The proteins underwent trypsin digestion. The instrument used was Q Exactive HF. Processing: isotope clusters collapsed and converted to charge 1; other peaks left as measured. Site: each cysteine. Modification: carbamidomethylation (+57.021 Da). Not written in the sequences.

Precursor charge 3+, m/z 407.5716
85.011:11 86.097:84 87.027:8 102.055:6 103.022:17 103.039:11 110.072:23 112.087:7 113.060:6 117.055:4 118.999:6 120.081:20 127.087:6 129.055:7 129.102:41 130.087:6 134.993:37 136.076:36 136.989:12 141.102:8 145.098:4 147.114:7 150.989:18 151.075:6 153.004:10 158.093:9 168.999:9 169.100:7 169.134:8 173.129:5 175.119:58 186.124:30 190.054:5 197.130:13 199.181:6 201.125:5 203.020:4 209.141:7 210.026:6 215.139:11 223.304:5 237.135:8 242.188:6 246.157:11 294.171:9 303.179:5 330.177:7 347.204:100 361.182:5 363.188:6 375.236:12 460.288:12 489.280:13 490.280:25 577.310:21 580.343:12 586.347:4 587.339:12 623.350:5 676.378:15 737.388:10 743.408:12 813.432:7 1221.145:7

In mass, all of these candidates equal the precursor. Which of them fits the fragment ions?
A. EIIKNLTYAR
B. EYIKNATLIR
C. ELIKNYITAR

The answer is C. The b and y ions that match come to 4 for A, 1 for B and 6 for C.

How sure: secure, 99%
Peak assignments: 86.097 Imm-L/I, 102.055 a(1), 112.087 Imm-R-NH3, 136.076 Imm-Y, 158.093 y(1)-NH3, 175.119 y(1), 215.139 a(2), 242.188 IK internal, 246.157 y(2), 330.177 y(3)-NH3, 347.204 y(3), 460.288 y(4), 580.343 b(5)-H2O, 623.350 y(5), 737.388 y(6), 743.408 b(6)-H2O